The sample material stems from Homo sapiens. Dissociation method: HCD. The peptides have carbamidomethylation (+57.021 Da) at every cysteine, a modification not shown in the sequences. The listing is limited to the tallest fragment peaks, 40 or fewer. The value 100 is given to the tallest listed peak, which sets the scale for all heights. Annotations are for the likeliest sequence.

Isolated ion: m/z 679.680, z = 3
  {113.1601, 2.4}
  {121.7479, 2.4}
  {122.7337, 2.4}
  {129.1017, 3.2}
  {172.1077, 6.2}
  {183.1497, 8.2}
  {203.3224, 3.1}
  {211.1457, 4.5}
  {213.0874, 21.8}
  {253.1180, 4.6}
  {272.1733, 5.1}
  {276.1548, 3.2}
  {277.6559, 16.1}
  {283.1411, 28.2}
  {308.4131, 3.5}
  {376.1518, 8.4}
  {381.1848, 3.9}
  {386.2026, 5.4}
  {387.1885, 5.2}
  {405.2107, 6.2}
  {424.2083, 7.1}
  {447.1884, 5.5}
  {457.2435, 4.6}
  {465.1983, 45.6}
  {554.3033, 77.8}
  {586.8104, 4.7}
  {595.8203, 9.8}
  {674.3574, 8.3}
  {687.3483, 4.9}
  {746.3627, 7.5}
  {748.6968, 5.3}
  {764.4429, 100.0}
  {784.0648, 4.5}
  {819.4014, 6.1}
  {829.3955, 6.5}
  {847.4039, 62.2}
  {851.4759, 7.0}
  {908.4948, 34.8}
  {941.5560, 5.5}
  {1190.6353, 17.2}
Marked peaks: 272.1733: y2 | 457.2435: y4 | 554.3033: y5 | 277.6559: y5++ | 764.4429: y7 | 851.4759: y8 | 908.4948: y9 | 1190.6353: y12 | 595.8203: y12++ | 746.3627: b6 | 847.4039: b7 | 424.2083: b7++ | 819.4014: b16++ | 586.8104: y12-H2O++ | 829.3955: b7-H2O | 183.1497: internal-PL-CO | 211.1457: internal-PL | 283.1411: internal-PGQ
Candidate: RLSNM[Oxidation]QTPGQGSPLPGQPR 99%
Formula: C84H141N29O28S
Calculated mass: 2036.0222 Da
Intensity explained: 72%
Neutral mass: 2036.018 Da